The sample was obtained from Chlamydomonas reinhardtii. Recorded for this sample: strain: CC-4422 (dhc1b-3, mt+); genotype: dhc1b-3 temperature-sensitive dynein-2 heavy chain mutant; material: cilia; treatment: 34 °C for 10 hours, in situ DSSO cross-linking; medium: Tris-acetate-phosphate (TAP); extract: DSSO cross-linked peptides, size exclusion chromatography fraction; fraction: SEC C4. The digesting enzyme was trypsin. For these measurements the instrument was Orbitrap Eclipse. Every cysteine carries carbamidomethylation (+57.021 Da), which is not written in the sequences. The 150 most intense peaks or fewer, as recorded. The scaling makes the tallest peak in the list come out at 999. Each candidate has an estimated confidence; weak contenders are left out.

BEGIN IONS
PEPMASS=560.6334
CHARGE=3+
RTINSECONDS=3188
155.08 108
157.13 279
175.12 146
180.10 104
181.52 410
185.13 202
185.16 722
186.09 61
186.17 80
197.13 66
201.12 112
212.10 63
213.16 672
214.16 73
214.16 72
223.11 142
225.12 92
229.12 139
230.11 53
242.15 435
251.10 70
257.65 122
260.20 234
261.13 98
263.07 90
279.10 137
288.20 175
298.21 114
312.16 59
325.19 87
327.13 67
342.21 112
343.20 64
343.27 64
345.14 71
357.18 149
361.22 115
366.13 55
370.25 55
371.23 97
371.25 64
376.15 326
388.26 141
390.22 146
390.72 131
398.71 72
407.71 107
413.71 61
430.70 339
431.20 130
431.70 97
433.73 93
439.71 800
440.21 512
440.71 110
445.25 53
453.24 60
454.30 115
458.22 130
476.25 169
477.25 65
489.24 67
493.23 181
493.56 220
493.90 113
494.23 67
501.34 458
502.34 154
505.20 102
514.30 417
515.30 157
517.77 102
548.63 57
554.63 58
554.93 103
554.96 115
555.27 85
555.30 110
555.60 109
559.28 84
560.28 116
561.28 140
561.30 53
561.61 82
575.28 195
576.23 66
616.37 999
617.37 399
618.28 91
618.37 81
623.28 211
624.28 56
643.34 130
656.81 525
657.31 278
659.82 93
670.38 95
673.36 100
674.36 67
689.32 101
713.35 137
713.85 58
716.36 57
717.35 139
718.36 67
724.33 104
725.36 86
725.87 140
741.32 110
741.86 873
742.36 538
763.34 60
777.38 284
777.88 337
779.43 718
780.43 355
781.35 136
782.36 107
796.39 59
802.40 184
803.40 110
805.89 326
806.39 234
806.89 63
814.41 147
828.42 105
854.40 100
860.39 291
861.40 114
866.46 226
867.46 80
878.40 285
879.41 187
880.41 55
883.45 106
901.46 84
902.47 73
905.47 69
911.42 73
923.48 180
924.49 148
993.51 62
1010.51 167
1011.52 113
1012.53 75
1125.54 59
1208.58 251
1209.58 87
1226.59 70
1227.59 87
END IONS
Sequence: IVIQTDSGSYDLQIK
ID confidence: confident, 99%
Elemental formula: C74H122N18O26 | Theoretical neutral mass: 1678.8778 Da | Mass error: +0.4 ppm | Bonds covered: 11 of 14 | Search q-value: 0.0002 | Protein's organism: Chlamydomonas reinhardtii | Measured neutral mass: 1678.878 Da
Fragment annotation:
185.16 a2
186.17 a2 isotope
213.16 b2
214.16 b2 isotope
260.20 y2
325.19 internal IQT-H2O
327.13 internal QTD-H2O
343.20 internal IQT
345.14 internal QTD
357.18 internal DLQ
366.13 internal SYD
370.25 y3-H2O
371.23 y3-NH3
388.26 y3
390.22 y6²⁺
390.72 y6²⁺ isotope
433.73 y7²⁺
453.24 y8-H2O²⁺
454.30 b4
458.22 internal IQTD
501.34 y4
502.34 y4 isotope
554.63 parent-H2O³⁺
554.96 parent-H2O³⁺ isotope
555.30 parent-H2O³⁺ 2nd isotope
616.37 y5
617.37 y5 isotope
618.37 y5 2nd isotope
670.38 b6
725.36 y13-H2O²⁺
725.87 y13-H2O²⁺ isotope
779.43 y6
780.43 y6 isotope
866.46 y7
867.46 y7 isotope
883.45 b9-H2O
901.46 b9
902.47 b9 isotope
905.47 y8-H2O
923.48 y8
924.49 y8 isotope
1010.51 y9
1011.52 y9 isotope
1012.53 y9 2nd isotope
1125.54 y10
1208.58 y11-H2O
1209.58 y11-H2O isotope
1226.59 y11
1227.59 y11 isotope